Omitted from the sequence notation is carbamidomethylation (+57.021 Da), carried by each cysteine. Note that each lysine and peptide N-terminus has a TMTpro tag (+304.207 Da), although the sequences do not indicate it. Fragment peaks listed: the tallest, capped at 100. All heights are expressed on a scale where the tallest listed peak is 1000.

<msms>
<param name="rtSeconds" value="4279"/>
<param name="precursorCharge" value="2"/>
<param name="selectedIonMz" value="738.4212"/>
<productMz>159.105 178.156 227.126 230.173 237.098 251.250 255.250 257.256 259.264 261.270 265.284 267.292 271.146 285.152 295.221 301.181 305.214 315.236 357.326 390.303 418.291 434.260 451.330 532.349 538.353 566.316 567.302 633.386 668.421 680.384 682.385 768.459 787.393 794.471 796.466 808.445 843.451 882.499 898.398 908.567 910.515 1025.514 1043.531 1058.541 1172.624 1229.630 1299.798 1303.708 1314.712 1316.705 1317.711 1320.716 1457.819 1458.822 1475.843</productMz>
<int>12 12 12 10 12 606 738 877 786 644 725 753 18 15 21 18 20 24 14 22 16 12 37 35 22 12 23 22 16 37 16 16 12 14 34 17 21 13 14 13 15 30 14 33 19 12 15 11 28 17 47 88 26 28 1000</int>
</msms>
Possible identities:
- LNTYNDK, probability 90%
Modified residues: only the fixed ones
Chemical formula: C53[13C]14H108N12[15N]4O20
Calculated mass: 1474.8277 Da
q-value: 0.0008
Stretches of unproven order: N5-D6
Ions assigned:
  305.21 intact tag
  390.30 a1
  418.29 b1
  532.35 b2
  633.39 b3
  680.38 y3
  768.46 a4
  796.47 b4
  843.45 y4
  1025.51 b6
  1058.54 y6

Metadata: Derived from Cricetulus griseus. Conditions of this sample: run type: fraction series; strain: CHO-K1 GS; material: cells; extract: tryptic peptides, high pH reversed-phase fraction; fraction: fraction 3. Proteins were cut into peptides with trypsin. Data acquired on timsTOF Pro.